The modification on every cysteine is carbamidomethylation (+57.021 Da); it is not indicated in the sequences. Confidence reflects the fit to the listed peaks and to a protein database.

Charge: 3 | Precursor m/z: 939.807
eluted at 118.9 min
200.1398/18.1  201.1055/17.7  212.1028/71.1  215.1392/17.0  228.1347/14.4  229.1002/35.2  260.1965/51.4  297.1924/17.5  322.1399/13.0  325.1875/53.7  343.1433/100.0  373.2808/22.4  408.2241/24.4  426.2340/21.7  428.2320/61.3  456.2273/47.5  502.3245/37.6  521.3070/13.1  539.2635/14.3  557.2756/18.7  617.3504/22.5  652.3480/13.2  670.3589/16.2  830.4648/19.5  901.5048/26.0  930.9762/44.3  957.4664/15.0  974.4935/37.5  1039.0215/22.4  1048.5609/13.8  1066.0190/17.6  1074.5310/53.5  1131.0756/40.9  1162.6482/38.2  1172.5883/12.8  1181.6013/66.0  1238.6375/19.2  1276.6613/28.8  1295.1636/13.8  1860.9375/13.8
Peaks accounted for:
260.1965: y2 +LK
373.2808: y3 +I
502.3245: y4 +E
617.3504: y5 +D
830.4648: y7 +NV
901.5048: y8 +A
1048.5609: y9 +F
1276.6613: y11 +NN
1860.9375: y17
930.9762: y17++
974.4935: y18++ +S
1039.0215: y19++ +E
1074.5310: y20++ +A
1131.0756: y21++ +L
1181.6013: y22++ +T
1295.1636: y24++ +NI
229.1002: b2 +MP
343.1433: b3 +N
456.2273: b4 +I
557.2756: b5 +T
670.3589: b6 +L
957.4664: b9 +AES
1066.0190: y20-NH3++
1172.5883: y22-H2O++
539.2635: b5-H2O
652.3480: b6-H2O
201.1055: a2
428.2320: a4
200.1398: int NI-CO
212.1028: int PN
215.1392: int IT
228.1347: int NI
325.1875: int PNI
426.2340: int PNIT
Putative peptide: MPNITLAESPSGTNKNNFANVDEILK
Match probability: 0.99
Modifications: none; Elemental formula: C121H197N33O42S; Intensity explained: 90%; Cleavages seen: 16 of 25; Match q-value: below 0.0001; Order not shown by the fragments: M1-P2, P10-K15, N20-V21, L25-K26

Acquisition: The sample was prepared from Caenorhabditis elegans. Sample conditions: material: whole animals, neuronal proteins labelled by TurboID; genotype: pan-neuronal pkc-1(A160E) gain of function; pan-neuronal TurboID; time: young adult; extract: streptavidin-enriched proteins, total peptides. The peptides come from proteins digested with trypsin. Acquisition details: instrument Q Exactive HF, fragmentation HCD.